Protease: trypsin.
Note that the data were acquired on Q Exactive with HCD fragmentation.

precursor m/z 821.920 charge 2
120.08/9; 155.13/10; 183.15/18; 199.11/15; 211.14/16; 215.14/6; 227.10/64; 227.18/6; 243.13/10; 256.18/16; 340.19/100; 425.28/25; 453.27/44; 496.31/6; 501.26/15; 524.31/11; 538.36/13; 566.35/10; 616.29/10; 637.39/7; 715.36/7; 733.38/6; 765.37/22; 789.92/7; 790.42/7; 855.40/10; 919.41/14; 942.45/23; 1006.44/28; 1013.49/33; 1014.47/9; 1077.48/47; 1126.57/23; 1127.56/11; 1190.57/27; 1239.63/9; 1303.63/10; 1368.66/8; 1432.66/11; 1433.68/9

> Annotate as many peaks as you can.
340.19 = b3, 227.10 = internal PE, 1077.48 = y10, 453.27 = b4, 1013.49 = y10-CH4SO, 1006.44 = y9, 1190.57 = y11, 425.28 = a4, 1126.57 = y11-CH4SO, 942.45 = y9-CH4SO, 765.37 = y14^2, 183.15 = a2, 211.14 = b2, 256.18 = y2, 199.11 = internal PE-CO, 501.26 = y4, 919.41 = y8, 538.36 = a5, 524.31 = internal PELLA, 155.13 = y1, 566.35 = b5, 616.29 = y5, 243.13 = internal EL, 790.42 = precursor-CH4SO^2+i, 715.36 = y6, 789.92 = precursor-CH4SO^2, 637.39 = b6, 215.14 = internal EL-CO, 227.18 = internal LL, 733.38 = y14-CH4SO^2

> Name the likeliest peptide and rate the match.
  IPELLASGM[Oxidation]VDNMTK[Label:13C(6)15N(2)]: 99%

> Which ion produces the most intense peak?
m/z 340.19, ion b3, the first 3 residues (IPE), charge 1+.

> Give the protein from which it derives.
Leukocyte elastase inhibitor (SERPINB1, P30740), residues 144 to 158.